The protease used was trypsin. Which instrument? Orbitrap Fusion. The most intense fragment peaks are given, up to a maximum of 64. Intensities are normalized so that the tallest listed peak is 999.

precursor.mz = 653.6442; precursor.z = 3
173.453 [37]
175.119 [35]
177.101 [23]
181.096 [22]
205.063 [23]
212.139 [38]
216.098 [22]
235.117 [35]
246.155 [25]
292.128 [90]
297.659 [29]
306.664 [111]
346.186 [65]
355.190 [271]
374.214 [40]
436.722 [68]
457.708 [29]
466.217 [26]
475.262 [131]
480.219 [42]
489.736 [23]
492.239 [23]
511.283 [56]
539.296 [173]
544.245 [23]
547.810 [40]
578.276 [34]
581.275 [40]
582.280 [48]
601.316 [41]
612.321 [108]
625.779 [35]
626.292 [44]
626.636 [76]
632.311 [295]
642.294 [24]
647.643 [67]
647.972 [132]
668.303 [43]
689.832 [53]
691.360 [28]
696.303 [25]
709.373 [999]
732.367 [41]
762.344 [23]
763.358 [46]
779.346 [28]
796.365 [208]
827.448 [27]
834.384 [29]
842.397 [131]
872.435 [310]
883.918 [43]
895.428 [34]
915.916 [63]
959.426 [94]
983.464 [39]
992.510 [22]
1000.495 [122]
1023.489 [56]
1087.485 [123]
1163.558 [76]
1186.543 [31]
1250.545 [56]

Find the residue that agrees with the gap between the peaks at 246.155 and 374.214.
The gap amounts to 128.059; the matching residue is glutamine (Q) at residue mass 128.059.

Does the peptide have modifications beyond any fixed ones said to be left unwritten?
Yes; oxidation on M2.

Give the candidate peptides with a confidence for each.
KM(+15.99)GTFSQYQYPHTQAR, near certain, 99%

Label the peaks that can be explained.
y1 at 175.119, internal M(+15.99)G at 205.063, b2-CH4SO at 212.139, internal SQ at 216.098, internal PH at 235.117, y2 at 246.155, internal QY at 292.128, y5-H2O++ at 297.659, y5++ at 306.664, y6-H2O++ at 346.186, y6++ at 355.190, y3 at 374.214, y7++ at 436.722, y4 at 475.262, b8++ at 480.219, y8-NH3++ at 492.239, b9++ at 544.245, b5 at 581.275, y9++ at 582.280, y5 at 612.321, b10++ at 625.779, precursor-CH4SO+++ at 632.311, precursor-H2O+++ at 647.643, precursor-NH3+++ at 647.972, b6 at 668.303, y11++ at 689.832, y6-H2O at 691.360, y6 at 709.373, b7-CH4SO at 732.367, y12++ at 763.358, b7-NH3 at 779.346, b7 at 796.365, y14++ at 842.397, y7 at 872.435, y15-CH4SO++ at 883.918, b8-CH4SO at 895.428, y15++ at 915.916, b8 at 959.426, y8-NH3 at 983.464, y8 at 1000.495, b9-CH4SO at 1023.489, b9 at 1087.485, y9 at 1163.558, b10 at 1250.545

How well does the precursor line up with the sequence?
Calculation gives m/z 653.6441, hence an error of +0.1 ppm.

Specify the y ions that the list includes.
y1, y2, y3, y4, y5, y6, y7, y8, y9, y11, y12, y14 and y15.

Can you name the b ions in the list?
b5, b6, b7, b8, b9 and b10.